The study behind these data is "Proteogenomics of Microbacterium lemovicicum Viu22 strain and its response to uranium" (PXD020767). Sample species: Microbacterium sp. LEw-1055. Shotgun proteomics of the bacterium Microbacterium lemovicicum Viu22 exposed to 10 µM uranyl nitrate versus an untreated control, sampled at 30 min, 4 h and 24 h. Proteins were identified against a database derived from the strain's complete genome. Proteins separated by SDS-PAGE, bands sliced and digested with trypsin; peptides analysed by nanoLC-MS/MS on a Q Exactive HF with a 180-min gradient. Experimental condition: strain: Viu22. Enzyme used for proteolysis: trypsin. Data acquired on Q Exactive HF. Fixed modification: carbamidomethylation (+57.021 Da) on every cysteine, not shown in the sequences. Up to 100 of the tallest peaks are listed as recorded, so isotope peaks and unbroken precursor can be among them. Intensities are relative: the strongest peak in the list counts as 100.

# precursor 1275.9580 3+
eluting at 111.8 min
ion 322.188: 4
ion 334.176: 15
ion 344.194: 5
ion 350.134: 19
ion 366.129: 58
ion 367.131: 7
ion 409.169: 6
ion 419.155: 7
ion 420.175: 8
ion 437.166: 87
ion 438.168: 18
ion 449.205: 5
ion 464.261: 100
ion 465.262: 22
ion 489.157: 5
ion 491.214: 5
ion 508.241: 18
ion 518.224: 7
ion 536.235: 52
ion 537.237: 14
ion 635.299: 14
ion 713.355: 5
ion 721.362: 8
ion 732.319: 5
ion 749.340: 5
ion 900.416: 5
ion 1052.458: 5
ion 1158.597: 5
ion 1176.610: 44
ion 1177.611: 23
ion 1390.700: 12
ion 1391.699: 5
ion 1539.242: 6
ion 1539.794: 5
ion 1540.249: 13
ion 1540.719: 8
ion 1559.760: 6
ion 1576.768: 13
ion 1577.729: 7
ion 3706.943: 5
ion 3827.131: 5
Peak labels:
ion	m/z
y2 +FR	322.188
y4 +AA	464.261
y7 +AAD	721.362
y11	1176.610
y13 +VD	1390.700
y15 +AD	1576.768
b3 +SDY	366.129
b4 +A	437.166
b5 +V	536.235
b6 +V	635.299
b7 +N	749.340
y11-H2O	1158.597
b4-H2O	419.155
b5-H2O	518.224
b7-NH3	732.319
b9-NH3	900.416
a4	409.169
a5	508.241
int YAV	334.176
int DYA	350.134
int DYAV	449.205
b3 isotope	367.131
b4 isotope	438.168
y4 isotope	465.262
b5 isotope	537.237
y11 isotope	1177.611
y13 isotope	1391.699
Suggested sequence: SDYAVVNPATGQTLATYPTLADADVDGRIEAADAAFR [90%]
PTMs: none
Elemental formula: C166H257N45O59
Share of listed intensity explained: 87%
Cleavages seen: 11 of 36
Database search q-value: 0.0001